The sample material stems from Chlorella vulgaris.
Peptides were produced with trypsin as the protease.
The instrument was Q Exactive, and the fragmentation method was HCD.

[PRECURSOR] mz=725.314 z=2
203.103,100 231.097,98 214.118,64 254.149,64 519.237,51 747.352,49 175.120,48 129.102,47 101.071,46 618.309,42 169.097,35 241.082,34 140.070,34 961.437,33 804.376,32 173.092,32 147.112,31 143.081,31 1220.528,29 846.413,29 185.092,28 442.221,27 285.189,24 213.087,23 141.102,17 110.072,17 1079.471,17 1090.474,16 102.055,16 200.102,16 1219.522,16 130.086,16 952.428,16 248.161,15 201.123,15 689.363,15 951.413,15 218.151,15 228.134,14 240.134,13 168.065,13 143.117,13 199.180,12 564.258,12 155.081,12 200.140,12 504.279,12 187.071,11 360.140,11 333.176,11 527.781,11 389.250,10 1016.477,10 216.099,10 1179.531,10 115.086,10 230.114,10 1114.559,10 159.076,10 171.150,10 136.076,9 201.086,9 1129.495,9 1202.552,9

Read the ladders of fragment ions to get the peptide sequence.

Converting the precursor at m/z 725.314 (2+) to neutral mass gives 1448.613 Da.

From the C-terminus, the y series, with water plus one proton (19.018) as its origin:
y1 147.112: +128.094 = K
y2 218.151: +71.039 = A
y3 333.176: +115.025 = D
y 519.237: +186.061 = maybe W, or A + D, or E + G; order not shown
y 618.309: +99.072 = V
y 747.352: +129.043 = E
y 846.413: +99.061 = V
y 961.437: +115.024 = D
y 1090.474: +129.037 = E
y 1219.522: +129.048 = E
The last y ion falls 230.10 short of MH+, which corresponds to maybe E + T, or M + V; order not shown

b ladder (N-terminus first), start = proton (1.007):
b2 231.097: +230.090 = maybe E + T, or M + V; order not shown
b3 360.140: +129.043 = E

Together the steps give [gap 230.090]EEDVEV[gap 186.061]DAK, with each open stretch written as its mass.

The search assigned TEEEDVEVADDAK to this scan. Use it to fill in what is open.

TE weighs 230.090, for the gap of 230.090.
AD weighs 186.064, for the gap of 186.061.
The peptide's calculated mass is 1448.615 Da.

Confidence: 99%
Assignments: immonium E (102.06), y1-H2O (129.10), y1-NH3 (130.09), y1 (147.11), y2-H2O (200.14), y2-NH3 (201.12), a2 (203.10), b2-H2O (213.09), y2 (218.15), b2 (231.10), y3 (333.18), b3 (360.14), y5 (519.24), y6 (618.31), y7 (747.35), y8 (846.41), y9 (961.44), y10 (1090.47), y11 (1219.52)